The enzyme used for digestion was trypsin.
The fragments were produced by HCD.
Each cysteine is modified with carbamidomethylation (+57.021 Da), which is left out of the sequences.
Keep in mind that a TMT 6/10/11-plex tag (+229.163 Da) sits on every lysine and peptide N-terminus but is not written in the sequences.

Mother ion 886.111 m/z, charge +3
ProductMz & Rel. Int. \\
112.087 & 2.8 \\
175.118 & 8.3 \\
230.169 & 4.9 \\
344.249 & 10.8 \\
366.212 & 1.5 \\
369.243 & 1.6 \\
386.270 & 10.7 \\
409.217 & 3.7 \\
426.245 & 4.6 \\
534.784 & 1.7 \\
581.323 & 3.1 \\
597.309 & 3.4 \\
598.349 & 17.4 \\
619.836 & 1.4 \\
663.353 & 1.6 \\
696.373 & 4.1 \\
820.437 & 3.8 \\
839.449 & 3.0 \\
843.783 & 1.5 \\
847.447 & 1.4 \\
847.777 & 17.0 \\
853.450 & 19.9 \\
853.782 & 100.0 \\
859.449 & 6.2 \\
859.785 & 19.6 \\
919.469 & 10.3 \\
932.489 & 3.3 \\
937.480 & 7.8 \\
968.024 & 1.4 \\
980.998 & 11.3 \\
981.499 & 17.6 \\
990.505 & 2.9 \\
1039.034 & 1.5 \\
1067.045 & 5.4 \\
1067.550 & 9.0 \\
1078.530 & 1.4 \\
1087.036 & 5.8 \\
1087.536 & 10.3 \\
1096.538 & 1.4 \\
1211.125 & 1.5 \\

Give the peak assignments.
175.12	y1
426.25	y4
597.31	y7
696.37	y8
386.27	b1
598.35	b3
839.45	b6
534.78	b9^2
619.84	b11^2
663.35	b12^2
820.44	b15^2
1087.54	b21^2
409.22	y4-NH3
919.47	y11-H3PO4
937.48	y22-H3PO4^2
981.00	y23-H3PO4^2
1087.04	y25-H3PO4^2
581.32	b3-NH3
1078.53	b21-H2O^2
1067.05	b22-H3PO4^2
853.45	prec-H3PO4^3
112.09	immonium R-NH3
230.17	cleaved tag
981.50	y23-H3PO4^2+i
1067.55	b22-H3PO4^2+i

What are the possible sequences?
RPDSPGAASVASSARPGS[Phospho]VGGGPPGR
Confidence: 90%
Could also be: RPDSPGAASVASS[Phospho]ARPGSVGGGPPGR (5%)
Positional isomers that this scan does not fully resolve.

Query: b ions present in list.
b1, b3, b6, b9, b11, b12, b15 and b21.